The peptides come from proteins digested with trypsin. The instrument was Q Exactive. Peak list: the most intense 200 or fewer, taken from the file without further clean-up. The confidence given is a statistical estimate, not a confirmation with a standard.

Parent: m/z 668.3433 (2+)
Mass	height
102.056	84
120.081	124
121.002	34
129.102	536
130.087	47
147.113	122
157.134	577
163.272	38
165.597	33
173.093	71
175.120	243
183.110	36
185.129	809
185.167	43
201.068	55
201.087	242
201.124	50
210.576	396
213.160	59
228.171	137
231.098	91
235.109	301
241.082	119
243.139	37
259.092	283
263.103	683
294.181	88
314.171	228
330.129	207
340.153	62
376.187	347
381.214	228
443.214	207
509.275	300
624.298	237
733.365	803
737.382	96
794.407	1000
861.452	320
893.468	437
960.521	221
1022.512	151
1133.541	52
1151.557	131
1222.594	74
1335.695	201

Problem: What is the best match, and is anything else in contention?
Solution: LAEEVGLDGASFK
Match confidence: almost certain
Runners-up: none

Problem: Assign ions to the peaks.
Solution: 102.056 -> imm. E, 120.081 -> imm. F, 129.102 -> y1-H2O, 130.087 -> y1-NH3, 147.113 -> y1, 157.134 -> a2, 173.093 -> int(AE-CO), 185.129 -> b2, 201.087 -> int(AE), 231.098 -> int(EE-CO), 235.109 -> int(SF), 241.082 -> int(EE-H2O), 259.092 -> int(EE), 294.181 -> y2, 314.171 -> b3, 330.129 -> int(AEE), 381.214 -> y3, 443.214 -> b4, 509.275 -> y5, 624.298 -> y6, 737.382 -> y7, 794.407 -> y8, 893.468 -> y9, 1022.512 -> y10, 1133.541 -> y11-H2O, 1151.557 -> y11, 1222.594 -> y12

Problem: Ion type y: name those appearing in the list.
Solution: y1, y2, y3, y5, y6, y7, y8, y9, y10, y11 and y12.

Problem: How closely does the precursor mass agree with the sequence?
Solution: A theoretical m/z of 668.3432 puts the error at +0.2 ppm.